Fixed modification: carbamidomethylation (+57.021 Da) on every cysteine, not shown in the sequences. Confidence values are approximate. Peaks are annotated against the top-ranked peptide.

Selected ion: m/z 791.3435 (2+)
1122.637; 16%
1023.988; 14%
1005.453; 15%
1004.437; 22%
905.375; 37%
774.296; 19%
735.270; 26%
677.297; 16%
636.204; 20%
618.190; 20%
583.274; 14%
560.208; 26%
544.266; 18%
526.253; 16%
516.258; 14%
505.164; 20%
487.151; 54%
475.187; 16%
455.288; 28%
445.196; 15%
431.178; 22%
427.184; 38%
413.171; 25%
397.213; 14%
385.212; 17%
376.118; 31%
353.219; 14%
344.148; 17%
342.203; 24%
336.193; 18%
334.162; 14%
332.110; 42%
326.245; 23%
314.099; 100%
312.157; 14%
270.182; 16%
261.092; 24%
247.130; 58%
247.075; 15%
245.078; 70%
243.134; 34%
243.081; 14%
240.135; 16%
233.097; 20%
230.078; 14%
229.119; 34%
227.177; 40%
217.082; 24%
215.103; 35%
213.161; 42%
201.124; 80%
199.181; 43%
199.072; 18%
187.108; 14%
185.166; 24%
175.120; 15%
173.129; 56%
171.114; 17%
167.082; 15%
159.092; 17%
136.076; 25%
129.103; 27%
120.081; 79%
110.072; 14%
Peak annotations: y2 +ID = 247.130, y3 +S = 334.162, y6 +VDE = 677.297, b2 +EM = 261.092, b4 +ED = 505.164, b5 +M = 636.204, b6 +V = 735.270, b8 +GL = 905.375, b9 +V = 1004.437, y2-H2O = 229.119, y4-H2O = 445.196, b2-H2O = 243.081, b4-H2O = 487.151, b5-H2O = 618.190, a2 = 233.097, internal VGL = 270.182, internal DES-H2O = 314.099, internal DES = 332.110, internal VDE = 344.148, internal MED = 376.118, internal GLVD = 385.212, internal VDES = 431.178, internal EDMV = 475.187
Candidates, best first:
#1 EMEDMVGLVDESID (confidence 99%)
Mods: none
Precursor mass error: +8.8 ppm
Matched intensity: 38%
Bonds covered: 8 of 13
Protein: Tropomyosin (NEMVEDRAFT_v1g109978, A7S9G3)
Residues: 231-244
Organism: Nematostella vectensis
Observed mass: 1580.672 Da

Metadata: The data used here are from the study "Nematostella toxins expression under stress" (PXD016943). Organism(s): Nematostella vectensis. Experimental condition: material: whole polyps (3 females pooled); strain: North Carolina population; treatment: control (20 °C, normal conditions). Digestion enzyme: trypsin. Spectra were acquired by HCD fragmentation; the instrument was Q Exactive.